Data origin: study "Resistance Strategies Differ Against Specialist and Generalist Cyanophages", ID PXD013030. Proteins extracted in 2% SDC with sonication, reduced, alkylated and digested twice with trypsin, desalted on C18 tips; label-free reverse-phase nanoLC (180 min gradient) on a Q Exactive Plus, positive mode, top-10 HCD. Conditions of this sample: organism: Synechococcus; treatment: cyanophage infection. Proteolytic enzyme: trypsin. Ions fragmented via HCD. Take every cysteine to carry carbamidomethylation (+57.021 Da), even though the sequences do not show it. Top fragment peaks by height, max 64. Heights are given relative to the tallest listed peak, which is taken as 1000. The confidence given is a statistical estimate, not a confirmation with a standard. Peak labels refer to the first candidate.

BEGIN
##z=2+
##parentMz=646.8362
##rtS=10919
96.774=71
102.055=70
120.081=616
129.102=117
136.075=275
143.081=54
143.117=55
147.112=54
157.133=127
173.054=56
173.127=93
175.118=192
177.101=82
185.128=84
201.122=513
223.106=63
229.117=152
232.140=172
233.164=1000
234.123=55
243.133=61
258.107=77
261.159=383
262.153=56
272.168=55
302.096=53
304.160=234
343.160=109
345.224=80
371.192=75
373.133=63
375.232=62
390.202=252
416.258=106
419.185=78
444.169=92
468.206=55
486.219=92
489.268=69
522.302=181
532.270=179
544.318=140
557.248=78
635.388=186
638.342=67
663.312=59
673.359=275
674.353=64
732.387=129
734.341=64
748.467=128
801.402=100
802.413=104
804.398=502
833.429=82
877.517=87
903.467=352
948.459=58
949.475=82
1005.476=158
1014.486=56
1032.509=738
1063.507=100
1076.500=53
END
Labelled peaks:
a2+: 233.16
y9+: 1032.51
imm. F: 120.08
internal EV-CO: 201.12
y7+: 804.40
b2+: 261.16
y8+: 903.47
y6+: 673.36
b3+: 390.20
y1+: 175.12
y2+: 232.14
internal EV: 229.12
y5+: 544.32
internal AL-CO: 157.13
y4+: 416.26
internal AL: 185.13
y3+: 345.22
internal EQ: 258.11
imm. E: 102.06
b4+: 489.27
internal IE: 243.13
Interpretation: FIEVMEQALGR (0.99)
Mods: none | Monoisotopic mass: 1291.6595 Da | Intensity explained: 60% | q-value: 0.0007 | Termini: one end was not made by the enzyme | Order not fixed by the main ion series: F1-I2